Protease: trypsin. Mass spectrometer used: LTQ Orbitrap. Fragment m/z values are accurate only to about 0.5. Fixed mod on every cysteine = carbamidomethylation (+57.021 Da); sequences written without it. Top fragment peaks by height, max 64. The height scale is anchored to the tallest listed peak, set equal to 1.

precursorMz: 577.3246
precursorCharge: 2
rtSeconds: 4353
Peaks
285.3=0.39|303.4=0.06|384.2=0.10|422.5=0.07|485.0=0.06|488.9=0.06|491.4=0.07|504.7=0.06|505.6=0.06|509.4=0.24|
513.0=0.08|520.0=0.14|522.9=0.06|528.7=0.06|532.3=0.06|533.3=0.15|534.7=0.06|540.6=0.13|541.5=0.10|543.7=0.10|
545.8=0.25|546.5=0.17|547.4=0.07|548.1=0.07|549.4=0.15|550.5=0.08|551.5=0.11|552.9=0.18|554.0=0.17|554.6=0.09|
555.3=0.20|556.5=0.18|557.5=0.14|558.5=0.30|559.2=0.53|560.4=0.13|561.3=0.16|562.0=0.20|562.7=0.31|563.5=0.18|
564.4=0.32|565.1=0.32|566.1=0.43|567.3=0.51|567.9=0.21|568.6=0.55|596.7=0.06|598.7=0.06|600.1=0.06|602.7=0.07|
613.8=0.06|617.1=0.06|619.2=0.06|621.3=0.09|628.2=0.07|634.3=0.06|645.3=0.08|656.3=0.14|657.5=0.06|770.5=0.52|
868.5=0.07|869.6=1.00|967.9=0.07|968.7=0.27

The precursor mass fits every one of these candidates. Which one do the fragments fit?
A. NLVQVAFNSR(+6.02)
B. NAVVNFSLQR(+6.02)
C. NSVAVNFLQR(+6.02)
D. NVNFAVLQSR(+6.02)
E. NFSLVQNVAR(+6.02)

Choose B, NAVVNFSLQR(+6.02). Matched b and y ions per candidate: 3 for A, 11 for B, 2 for C, 4 for D and 2 for E.

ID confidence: 0.99
Matched peaks: 285.3 b3; 384.2 b4; 485.0 y8 2+; 491.4 y4-H2O; 509.4 y4; 568.6 p-H2O 2+; 645.3 b6; 770.5 y6; 869.6 y7; 968.7 y8